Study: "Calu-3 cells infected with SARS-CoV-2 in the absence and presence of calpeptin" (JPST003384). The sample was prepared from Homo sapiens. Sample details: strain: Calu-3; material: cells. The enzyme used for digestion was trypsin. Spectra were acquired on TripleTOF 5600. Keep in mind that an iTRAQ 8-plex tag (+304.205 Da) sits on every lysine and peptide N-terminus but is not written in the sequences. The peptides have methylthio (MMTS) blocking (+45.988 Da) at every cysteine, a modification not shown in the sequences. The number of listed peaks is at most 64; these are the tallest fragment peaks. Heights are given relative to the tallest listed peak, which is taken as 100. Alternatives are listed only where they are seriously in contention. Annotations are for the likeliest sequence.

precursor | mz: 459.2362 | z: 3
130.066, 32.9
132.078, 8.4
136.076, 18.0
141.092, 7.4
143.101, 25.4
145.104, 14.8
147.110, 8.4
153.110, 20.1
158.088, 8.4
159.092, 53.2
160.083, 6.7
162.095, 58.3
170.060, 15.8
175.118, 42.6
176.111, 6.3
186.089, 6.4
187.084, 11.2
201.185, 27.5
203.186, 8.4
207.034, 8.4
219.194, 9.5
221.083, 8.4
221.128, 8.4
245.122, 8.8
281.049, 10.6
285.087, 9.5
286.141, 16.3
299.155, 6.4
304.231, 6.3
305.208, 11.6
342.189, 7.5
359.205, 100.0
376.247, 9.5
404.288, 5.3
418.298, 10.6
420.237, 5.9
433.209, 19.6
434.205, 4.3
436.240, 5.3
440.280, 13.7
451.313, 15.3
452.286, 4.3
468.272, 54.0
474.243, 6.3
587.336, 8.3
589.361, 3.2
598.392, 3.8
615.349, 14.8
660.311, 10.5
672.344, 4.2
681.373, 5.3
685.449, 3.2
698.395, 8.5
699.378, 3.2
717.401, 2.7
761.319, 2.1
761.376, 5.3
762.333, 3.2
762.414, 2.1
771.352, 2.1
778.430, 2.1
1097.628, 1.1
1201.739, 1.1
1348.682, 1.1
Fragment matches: y1 = 175.118; y3 = 359.205; y5 = 660.311; b1 = 468.272; b2 = 615.349; y2-17 = 245.122; b3-18 = 698.395; a1 = 440.280; imm(Y) = 136.076; imm(W) = 159.092
Potential peptides:
1) YFTWDPSR [90%]
PTMs: only the fixed ones
Chemical formula: C58[13C]7H90N15[15N]O17
Precursor error: -0.5 ppm
Matched intensity: 39%
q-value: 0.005
Protein: Neutral alpha-glucosidase AB (GANAB, Q14697)
Position in protein: 438-445
Measured neutral mass: 1374.687 Da